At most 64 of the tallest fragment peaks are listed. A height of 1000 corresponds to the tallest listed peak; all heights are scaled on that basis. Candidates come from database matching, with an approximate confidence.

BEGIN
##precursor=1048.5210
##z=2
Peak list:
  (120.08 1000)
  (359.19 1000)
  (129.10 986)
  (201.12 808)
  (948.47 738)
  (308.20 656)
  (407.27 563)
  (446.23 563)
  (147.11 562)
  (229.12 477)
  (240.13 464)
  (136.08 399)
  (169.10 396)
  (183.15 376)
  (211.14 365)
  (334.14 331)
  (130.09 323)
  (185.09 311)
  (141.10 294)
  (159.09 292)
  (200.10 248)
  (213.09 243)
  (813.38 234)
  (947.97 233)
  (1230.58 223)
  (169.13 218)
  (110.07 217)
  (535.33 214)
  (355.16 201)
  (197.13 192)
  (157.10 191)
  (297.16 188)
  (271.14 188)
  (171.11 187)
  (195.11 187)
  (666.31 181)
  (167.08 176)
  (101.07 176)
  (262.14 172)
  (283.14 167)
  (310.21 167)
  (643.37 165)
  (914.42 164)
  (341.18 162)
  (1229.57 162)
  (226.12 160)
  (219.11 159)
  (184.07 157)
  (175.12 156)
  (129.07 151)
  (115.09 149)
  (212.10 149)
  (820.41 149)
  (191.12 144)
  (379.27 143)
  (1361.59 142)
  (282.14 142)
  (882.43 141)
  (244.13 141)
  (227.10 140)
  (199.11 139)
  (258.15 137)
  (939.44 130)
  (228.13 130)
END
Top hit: LSPPIVQMSEVTFGYSPDK as its M+1 isotope, low; alternatively LSPPIVQ(deam)MSEVTFGYSPDK, very low
The extra dalton could be deamidation or an isotope peak.
Peak annotations (first sequence): 120.08 [immonium F], 359.19 [y3], 129.10 [y1-H2O], 201.12 [b2], 948.47 [y17++ isotope], 308.20 [int PPI], 407.27 [int PPIV], 446.23 [y4], 147.11 [y1], 136.08 [immonium Y], 130.09 [y1-NH3], 813.38 [y7], 947.97 [y17++], 1230.58 [y11 isotope], 535.33 [int PPIVQ], 666.31 [y6], 101.07 [immonium Q], 262.14 [y2], 310.21 [int PIV], 341.18 [y3-H2O], 1229.57 [y11], 282.14 [int SPP], 244.13 [y2-H2O]

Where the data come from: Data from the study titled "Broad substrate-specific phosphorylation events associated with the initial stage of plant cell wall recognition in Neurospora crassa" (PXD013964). The sample was prepared from Neurospora crassa. Sample details: strain: FGSC 2489; genotype: wild type; medium: Vogel's salts, pre-grown on 2% sucrose; treatment: D-galacturonic acid + L-rhamnose; dose: 1 mM each; time: 2 minute. Digestion of the proteins employed trypsin. Note that the instrument was Q Exactive.